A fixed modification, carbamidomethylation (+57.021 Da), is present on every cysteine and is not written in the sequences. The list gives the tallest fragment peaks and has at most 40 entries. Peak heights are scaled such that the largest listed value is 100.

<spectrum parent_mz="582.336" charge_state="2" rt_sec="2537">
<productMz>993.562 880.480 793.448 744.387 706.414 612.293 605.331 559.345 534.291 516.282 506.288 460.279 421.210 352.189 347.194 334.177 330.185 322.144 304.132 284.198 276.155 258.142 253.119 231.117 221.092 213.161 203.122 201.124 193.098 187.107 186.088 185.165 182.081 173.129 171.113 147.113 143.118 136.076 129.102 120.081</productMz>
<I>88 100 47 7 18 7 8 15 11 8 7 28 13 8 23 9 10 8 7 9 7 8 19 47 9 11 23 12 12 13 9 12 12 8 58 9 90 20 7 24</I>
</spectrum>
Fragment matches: y1 = 147.113; y2 = 276.155; y3 = 347.194; y4 = 460.279; y5 = 559.345; y6 = 706.414; y7 = 793.448; y8 = 880.480; y9 = 993.562; b2 = 171.113; b3 = 284.198; b6 = 605.331; y1-18 = 129.102; y2-18 = 258.142; a2 = 143.118; internal LS-28 = 173.129; internal VL-28 = 185.165; internal LS = 201.124; internal VL = 213.161; internal SFV = 334.177; internal SSFV = 421.210; immonium F = 120.081
Proposed peptides:
1) AVLSSFVLAEK: 0.99
Mods: none; Molecular formula: C54H90N12O16; Explained intensity: 72%; Cleavages seen: 9 of 10; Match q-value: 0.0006; Protein match: Fatty acid synthase (Fasn, P19096); Residues: 2097-2107; Species: Mus musculus; Neutral mass: 1162.657 Da

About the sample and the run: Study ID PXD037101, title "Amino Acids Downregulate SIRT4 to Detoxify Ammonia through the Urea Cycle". Organism of origin: Mus musculus. Experimental condition: material: liver; extract: carbamyl-lysine peptide immunoenrichment. Protease used: trypsin. Precursors were fragmented using HCD; instrument: Orbitrap Fusion Lumos.